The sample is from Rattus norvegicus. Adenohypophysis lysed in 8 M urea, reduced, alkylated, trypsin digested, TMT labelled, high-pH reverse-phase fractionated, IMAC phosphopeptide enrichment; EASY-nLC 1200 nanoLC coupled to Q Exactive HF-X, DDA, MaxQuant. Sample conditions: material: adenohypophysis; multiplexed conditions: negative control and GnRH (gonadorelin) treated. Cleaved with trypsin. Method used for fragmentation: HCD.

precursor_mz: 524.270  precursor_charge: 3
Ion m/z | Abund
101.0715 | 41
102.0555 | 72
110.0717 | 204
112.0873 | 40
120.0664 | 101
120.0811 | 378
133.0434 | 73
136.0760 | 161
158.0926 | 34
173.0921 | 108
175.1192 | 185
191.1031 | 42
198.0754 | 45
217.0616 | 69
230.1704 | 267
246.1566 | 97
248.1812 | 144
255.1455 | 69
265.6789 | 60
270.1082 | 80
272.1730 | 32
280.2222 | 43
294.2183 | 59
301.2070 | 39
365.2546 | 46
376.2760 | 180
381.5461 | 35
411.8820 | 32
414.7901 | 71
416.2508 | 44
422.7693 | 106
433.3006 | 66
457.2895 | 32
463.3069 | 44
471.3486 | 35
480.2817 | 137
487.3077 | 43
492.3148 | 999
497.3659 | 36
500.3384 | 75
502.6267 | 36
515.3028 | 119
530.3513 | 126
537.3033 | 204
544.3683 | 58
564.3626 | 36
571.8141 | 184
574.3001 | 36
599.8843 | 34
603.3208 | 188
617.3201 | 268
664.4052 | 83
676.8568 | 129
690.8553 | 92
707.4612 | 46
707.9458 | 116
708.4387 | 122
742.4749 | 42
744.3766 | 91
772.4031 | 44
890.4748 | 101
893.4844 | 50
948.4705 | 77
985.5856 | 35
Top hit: [TMT6plex]-AADK[TMT6plex]DNC[Carbamidomethyl]FAT
Assignment confidence: high
Next best: -
Modified residues: a TMT 6/10/11-plex tag on the N-terminus, a TMT 6/10/11-plex tag on K4 and carbamidomethylation on C7
Molecular formula: C61[13C]8H109N15[15N]2O22S
Calculated mass: 1569.7863 Da
Protein: Albumin (Alb, P02770)
Position in protein: 585-594
Observed mass: 1569.788 Da
Order taken from the database: A2-K4
What each peak is:
120.0664 y1+
191.1031 y2+
301.2070 b1+
422.7693 b4++
480.2817 b5++
537.3033 b6++
617.3201 b7++
690.8553 b8++
102.0555 y1-H2O+
173.0921 y2-H2O+
120.0811 immonium F
133.0434 immonium C(cam)
230.1704 tag ion